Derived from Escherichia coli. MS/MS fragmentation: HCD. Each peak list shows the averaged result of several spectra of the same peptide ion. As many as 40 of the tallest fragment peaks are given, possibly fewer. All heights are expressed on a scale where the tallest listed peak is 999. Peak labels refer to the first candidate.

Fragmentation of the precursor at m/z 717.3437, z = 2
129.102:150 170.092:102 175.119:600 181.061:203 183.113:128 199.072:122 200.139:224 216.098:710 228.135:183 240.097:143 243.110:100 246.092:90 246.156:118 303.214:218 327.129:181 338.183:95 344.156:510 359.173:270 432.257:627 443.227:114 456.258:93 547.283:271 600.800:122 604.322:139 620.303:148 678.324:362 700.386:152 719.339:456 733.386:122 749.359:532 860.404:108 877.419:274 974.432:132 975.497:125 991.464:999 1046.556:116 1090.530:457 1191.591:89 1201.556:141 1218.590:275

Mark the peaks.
{"y9": 991.464, "b2": 216.098, "y4": 432.257, "y1": 175.119, "y7": 749.359, "b3": 344.156, "y10": 1090.530, "y6": 678.324, "y11": 1218.590, "y8": 877.419, "y5": 547.283, "internal-QV-CO": 200.139, "internal-QV": 228.135, "b3-NH3": 327.129, "y11-NH3": 1201.556, "y9-NH3": 974.432, "b2-NH3": 199.072, "b4": 443.227, "internal-NQ": 243.110}

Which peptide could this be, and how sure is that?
{"SQQVNQAMDSGLR": "firm"}

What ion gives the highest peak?
For m/z 991.464, the assignment is y9: the last 9 residues (NQAMDSGLR), charge 1+.